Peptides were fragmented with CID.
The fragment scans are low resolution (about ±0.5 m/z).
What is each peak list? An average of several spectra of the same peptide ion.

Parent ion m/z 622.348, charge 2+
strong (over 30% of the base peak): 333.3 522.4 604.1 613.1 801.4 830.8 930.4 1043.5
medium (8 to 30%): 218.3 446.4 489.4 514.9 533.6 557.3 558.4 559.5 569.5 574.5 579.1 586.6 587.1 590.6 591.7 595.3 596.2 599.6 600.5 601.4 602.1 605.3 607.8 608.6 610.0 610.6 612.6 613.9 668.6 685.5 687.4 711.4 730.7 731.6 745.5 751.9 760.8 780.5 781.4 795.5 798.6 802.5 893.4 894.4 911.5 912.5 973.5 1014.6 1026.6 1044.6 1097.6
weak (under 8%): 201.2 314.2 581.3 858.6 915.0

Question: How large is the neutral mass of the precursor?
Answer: 1242.681 Da = 2 × (m/z − 1.00728).

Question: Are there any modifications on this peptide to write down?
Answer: No reportable modification.

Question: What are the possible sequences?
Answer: SIIENQILDAK
Match probability: 99%
Alternative assignments: none

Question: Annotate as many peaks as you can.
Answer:
218.3: y2
314.2: b3
333.3: y3
446.4: y4
522.4: y9^2
557.3: b5
559.5: y5
579.1: y10^2
613.1: prec-H2O^2
685.5: b6
687.4: y6
780.5: b7-H2O
798.6: b7
801.4: y7
802.5: y7 isotope
893.4: b8-H2O
894.4: b8-NH3
911.5: b8
912.5: b8 isotope
930.4: y8
1026.6: b9
1043.5: y9
1044.6: y9 isotope
1097.6: b10

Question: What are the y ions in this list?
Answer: y2, y3, y4, y5, y6, y7, y8, y9 and y10.

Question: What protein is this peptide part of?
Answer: Kinesin-like protein 6 (klp6, O59751), residues 566 to 576.

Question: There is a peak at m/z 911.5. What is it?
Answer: Assignment for m/z 911.5: b8, i.e. the first 8 residues (SIIENQIL), charge 1+.

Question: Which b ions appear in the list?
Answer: b3, b5, b6, b7, b8, b9 and b10.